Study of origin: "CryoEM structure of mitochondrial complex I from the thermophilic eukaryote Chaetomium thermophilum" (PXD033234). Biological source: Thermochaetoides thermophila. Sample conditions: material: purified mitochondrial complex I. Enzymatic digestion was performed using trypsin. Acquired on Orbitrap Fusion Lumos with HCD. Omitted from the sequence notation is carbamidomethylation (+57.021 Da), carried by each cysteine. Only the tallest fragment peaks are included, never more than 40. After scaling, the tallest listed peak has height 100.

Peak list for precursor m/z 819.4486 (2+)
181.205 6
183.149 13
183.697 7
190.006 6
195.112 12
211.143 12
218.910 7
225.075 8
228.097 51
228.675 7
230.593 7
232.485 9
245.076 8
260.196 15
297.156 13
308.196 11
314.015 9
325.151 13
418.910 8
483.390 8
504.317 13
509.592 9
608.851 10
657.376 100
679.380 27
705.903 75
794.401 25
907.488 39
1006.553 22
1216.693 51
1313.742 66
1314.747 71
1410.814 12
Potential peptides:
1) [Acetyl]-ANPPPIVLDGGTGFLK (99%)
Modified residues: acetylation on the N-terminus; Calculated monoisotopic mass: 1636.8825 Da; Matched intensity: 85%; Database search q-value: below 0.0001; Source protein: Actin-related protein 2 (CTHT_0041870, G0SAD3); Protein positions: 2-17; Species: Chaetomium thermophilum; Residues whose order the peaks leave open: A1-N2, P5-I6, G10-F14, L15-K16
Labelled peaks: y2 260.196 | y7 679.380 | y8 794.401 | y9 907.488 | y10 1006.553 | y12 1216.693 | y12++ 608.851 | y13 1313.742 | y13++ 657.376 | y14++ 705.903 | b2 228.097 | b3 325.151 | a3 297.156 | internal-PI-CO 183.149 | internal-PP 195.112 | internal-PI 211.143 | internal-PPI 308.196 | internal-PPPIV 504.317 | y13 13C 1314.747